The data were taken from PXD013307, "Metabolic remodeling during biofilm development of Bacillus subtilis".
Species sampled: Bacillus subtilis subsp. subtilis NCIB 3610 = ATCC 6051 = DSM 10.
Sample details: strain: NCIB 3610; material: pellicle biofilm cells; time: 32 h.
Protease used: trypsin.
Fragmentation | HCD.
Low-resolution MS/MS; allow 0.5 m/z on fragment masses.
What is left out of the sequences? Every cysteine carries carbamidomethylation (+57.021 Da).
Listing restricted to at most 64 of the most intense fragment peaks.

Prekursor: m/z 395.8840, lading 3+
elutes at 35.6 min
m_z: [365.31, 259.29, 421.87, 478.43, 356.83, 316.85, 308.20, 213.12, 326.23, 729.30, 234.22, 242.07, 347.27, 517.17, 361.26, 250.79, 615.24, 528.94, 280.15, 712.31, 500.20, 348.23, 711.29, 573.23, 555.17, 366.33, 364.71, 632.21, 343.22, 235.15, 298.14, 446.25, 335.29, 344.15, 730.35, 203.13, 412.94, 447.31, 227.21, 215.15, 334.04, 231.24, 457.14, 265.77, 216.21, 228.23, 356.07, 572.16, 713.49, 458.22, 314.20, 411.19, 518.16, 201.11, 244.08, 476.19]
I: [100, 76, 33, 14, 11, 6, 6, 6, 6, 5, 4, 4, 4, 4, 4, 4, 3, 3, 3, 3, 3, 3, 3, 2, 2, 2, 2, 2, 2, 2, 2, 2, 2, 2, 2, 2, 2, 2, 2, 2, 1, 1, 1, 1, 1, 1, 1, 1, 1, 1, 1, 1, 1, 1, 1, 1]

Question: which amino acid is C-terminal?
It is arginine (R).

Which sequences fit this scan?
ETIIPDWRR [99%]

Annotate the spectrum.
517.17 y(3)
259.29 y(3)^2+
632.21 y(4)
316.85 y(4)^2+
729.30 y(5)
365.31 y(5)^2+
421.87 y(6)^2+
478.43 y(7)^2+
528.94 y(8)^2+
213.12 b(2)-H2O
518.16 y(3) 13C
730.35 y(5) 13C

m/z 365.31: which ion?
The signal at m/z 365.31 is annotated y(5)^2+: the last 5 residues (PDWRR), charge 2+.

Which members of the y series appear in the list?
y3, y4, y5, y6, y7 and y8.